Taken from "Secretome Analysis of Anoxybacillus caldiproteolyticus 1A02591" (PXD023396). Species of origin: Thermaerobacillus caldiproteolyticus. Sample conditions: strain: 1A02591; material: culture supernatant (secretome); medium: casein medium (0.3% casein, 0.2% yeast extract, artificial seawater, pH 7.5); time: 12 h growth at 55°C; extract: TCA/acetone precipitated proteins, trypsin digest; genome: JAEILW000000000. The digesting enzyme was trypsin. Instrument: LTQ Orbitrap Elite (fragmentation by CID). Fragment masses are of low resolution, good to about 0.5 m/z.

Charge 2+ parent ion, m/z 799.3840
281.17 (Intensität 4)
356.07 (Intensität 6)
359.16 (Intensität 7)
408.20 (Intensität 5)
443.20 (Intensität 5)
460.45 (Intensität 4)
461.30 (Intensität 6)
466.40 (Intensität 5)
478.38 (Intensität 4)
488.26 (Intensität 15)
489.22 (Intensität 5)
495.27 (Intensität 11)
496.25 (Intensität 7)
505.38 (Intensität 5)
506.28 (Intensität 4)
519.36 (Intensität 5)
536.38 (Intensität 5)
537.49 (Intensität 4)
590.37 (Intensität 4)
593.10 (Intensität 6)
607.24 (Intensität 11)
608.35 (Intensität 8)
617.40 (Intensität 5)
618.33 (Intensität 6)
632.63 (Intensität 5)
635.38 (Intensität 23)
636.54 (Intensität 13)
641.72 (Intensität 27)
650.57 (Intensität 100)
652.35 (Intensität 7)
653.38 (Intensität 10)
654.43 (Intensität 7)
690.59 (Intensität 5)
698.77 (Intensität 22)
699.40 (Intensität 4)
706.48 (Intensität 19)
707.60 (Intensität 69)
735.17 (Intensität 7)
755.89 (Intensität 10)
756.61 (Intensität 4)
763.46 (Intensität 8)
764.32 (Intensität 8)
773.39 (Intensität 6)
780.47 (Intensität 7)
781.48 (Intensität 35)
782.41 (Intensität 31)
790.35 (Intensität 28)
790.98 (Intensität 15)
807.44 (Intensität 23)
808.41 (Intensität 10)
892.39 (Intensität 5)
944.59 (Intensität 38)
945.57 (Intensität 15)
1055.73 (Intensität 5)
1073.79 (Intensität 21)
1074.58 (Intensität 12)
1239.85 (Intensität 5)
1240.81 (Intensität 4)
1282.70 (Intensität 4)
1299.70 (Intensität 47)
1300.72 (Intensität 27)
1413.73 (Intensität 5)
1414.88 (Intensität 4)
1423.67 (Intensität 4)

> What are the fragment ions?
359.16 = y3 | 488.26 = y4 | 635.38 = y5 | 706.48 = y6 | 807.44 = y7 | 944.59 = y8 | 1299.70 = y11 | 650.57 = y11++ | 1413.73 = y12 | 707.60 = y12++ | 755.89 = y13++ | 892.39 = b8 | 1423.67 = b13 | 617.40 = y5-H2O | 618.33 = y5-NH3 | 1282.70 = y11-NH3 | 281.17 = b3-H2O | 773.39 = b7-H2O | 763.46 = a7 | 489.22 = y4 M+1 | 808.41 = y7 M+1 | 945.57 = y8 M+1 | 1300.72 = y11 M+1 | 1414.88 = y12 M+1

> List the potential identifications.
#1 SPNPEEHTAFELAR, 99%

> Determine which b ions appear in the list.
b8 and b13.